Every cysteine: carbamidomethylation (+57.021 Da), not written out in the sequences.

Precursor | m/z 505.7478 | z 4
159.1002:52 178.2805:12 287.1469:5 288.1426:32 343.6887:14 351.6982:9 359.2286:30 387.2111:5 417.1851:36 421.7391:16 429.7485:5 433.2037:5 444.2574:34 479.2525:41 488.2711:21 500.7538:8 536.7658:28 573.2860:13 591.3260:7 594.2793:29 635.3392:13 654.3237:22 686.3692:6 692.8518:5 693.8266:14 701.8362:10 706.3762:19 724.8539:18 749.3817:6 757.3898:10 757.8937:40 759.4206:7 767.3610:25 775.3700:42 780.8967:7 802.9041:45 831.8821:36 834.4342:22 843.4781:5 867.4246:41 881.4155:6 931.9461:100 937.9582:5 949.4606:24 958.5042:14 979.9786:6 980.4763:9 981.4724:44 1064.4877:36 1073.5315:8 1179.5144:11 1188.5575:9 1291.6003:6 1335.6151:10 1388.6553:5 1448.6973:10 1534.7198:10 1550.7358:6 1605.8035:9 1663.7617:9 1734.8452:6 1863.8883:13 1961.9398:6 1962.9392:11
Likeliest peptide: ELVEFAQDDDRLREER
Probability: 0.99
Molecular formula: C84H134N26O32
Precursor error: -1.8 ppm
Backbone bonds with an ion: 15 of 15
Protein: Clathrin interactor 1 (Clint1, Q99KN9)
Position in protein: 142-157
Neutral mass: 2018.962 Da
Residues whose order the peaks leave open: none
Identified fragments: 433.2037: y3 | 159.1002: z1 | 288.1426: z2 | 417.1851: z3 | 573.2860: z4 | 287.1469: z4^2 | 686.3692: z5 | 343.6887: z5^2 | 421.7391: z6^2 | 479.2525: z7^2 | 536.7658: z8^2 | 594.2793: z9^2 | 693.8266: z11^2 | 767.3610: z12^2 | 831.8821: z13^2 | 881.4155: z14^2 | 937.9582: z15^2 | 359.2286: c3 | 488.2711: c4 | 635.3392: c5 | 706.3762: c6 | 834.4342: c7 | 949.4606: c8 | 1064.4877: c9 | 1179.5144: c10 | 1335.6151: c11 | 1448.6973: c12 | 724.8539: c12^2 | 802.9041: c13^2 | 867.4246: c14^2 | 931.9461: c15^2 | 843.4781: z6+H | 958.5042: z7+H | 1073.5315: z8+H | 1188.5575: z9+H | 1534.7198: z12+H | 1663.7617: z13+H

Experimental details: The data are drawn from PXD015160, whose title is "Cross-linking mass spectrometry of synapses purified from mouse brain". This one is from Mus musculus. Cross-linking mass spectrometry of mouse hippocampal synaptosomes cross-linked with DSSO to map synaptic protein complexes. Three biologically independent replicates were analysed, each fractionated by strong cation exchange. Recorded for this sample: material: hippocampal synaptosomes; treatment: DSSO cross-linking. Proteolytic enzyme: trypsin. Note that the data were acquired on LTQ Orbitrap with ETD fragmentation.